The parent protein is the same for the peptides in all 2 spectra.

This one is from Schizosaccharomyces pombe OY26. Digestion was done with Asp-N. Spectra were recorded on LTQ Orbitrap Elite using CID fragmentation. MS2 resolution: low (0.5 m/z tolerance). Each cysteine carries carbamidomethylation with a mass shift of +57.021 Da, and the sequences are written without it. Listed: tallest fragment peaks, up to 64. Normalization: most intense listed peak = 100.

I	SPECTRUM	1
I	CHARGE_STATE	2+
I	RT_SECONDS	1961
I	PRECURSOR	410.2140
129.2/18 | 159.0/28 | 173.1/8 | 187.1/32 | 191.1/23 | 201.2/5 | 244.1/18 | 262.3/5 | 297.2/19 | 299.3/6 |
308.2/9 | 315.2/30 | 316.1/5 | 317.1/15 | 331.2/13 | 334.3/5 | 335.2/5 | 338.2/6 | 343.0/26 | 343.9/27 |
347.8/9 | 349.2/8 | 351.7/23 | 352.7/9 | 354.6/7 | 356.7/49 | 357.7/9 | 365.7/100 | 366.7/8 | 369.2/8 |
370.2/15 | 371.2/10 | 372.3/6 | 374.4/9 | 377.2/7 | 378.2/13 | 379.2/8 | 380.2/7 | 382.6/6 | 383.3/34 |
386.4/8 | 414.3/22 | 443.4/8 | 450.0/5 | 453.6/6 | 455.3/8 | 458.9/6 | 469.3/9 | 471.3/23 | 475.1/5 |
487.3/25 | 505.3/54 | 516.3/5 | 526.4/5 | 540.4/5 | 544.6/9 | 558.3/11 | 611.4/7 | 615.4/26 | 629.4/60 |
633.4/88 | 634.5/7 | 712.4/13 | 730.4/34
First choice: DAKVGSATA - 99%
Annotation:
mz,ion
159.0,a2
173.1,y2-H2O
187.1,b2
191.1,y2
297.2,b3-H2O
315.2,b3
331.2,y4-H2O
349.2,y4
365.7,b8++
414.3,b4
471.3,b5
487.3,y6-H2O
505.3,y6
540.4,b6-H2O
558.3,b6
611.4,b7-H2O
615.4,y7-H2O
629.4,b7
633.4,y7
634.5,y7 isotope
712.4,b8-H2O
730.4,b8

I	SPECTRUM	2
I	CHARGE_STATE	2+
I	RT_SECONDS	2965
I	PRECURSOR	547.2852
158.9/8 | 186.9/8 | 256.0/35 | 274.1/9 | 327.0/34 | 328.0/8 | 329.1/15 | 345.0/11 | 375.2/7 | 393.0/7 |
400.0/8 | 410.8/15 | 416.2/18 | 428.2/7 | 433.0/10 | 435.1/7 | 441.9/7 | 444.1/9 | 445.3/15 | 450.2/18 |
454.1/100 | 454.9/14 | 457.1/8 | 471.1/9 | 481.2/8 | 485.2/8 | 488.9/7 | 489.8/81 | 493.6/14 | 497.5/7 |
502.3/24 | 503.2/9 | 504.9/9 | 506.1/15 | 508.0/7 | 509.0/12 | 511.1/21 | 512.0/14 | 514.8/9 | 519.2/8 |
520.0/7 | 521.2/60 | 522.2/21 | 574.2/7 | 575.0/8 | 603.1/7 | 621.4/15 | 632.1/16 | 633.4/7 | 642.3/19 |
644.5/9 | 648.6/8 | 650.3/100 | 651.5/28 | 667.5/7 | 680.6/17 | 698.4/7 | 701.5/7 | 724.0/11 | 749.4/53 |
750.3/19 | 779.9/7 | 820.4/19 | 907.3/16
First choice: DASAVEAFRK - 99%
Annotation:
mz,ion
186.9,b2
256.0,b3-H2O
274.1,b3
327.0,b4-H2O
345.0,b4
375.2,y6++
410.8,y7++
444.1,b5
450.2,y3
454.1,y8++
489.8,y9++
521.2,y4
522.2,y4 isotope
650.3,y5
651.5,y5 isotope
749.4,y6
750.3,y6 isotope
820.4,y7
907.3,y8

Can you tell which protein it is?
Phosphoglycerate kinase (pgk1, O60101).

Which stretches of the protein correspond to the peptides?
DASAVEAFRK (141-150), DAKVGSATA (292-300).

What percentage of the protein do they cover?
Of 414 residues, they cover 19 (5%).